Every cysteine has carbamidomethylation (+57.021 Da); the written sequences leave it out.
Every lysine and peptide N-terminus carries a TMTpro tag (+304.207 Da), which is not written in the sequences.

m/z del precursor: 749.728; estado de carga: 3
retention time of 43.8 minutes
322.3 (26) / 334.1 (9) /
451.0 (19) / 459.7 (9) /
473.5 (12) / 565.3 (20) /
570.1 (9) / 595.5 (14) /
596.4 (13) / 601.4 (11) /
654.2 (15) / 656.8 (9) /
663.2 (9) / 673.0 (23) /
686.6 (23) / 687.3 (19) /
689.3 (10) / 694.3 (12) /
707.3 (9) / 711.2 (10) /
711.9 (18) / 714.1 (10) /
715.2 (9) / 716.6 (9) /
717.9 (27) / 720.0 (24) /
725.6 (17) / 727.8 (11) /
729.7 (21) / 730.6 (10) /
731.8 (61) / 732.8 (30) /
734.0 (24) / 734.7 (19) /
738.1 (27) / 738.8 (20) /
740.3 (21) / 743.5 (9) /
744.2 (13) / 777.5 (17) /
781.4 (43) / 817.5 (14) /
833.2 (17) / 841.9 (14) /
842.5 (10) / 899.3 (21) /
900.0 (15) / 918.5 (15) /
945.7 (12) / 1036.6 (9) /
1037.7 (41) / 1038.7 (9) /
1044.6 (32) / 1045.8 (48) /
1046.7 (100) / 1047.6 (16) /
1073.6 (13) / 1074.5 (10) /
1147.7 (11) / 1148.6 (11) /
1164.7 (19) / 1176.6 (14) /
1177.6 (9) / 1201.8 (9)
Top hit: QQQQQQQQHSENK [99%]
Mods: only the fixed ones | Explained intensity: 26% | Backbone bonds with an ion: 9 of 12 | From protein: ATP-dependent RNA helicase DHX29 (DHX29, Q7Z478) | Species: Homo sapiens | Residues whose order the peaks leave open: Q1-Q3, N12-K13
Fragment matches: 565.3 y2 | 601.4 b7 2+ | 689.3 b3 | 694.3 y3 | 777.5 b10 2+ | 781.4 y4 | 817.5 b4 | 841.9 b11 2+ | 918.5 y5 | 945.7 b5 | 1046.7 y6 | 1047.6 y6 M+1 | 1073.6 b6 | 1074.5 b6 M+1 | 1201.8 b7

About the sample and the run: The sample is from Homo sapiens. The proteins underwent trypsin digestion. Instrument used: Orbitrap Fusion. Fragmentation used: CID. The fragment scans are low resolution (about ±0.5 m/z).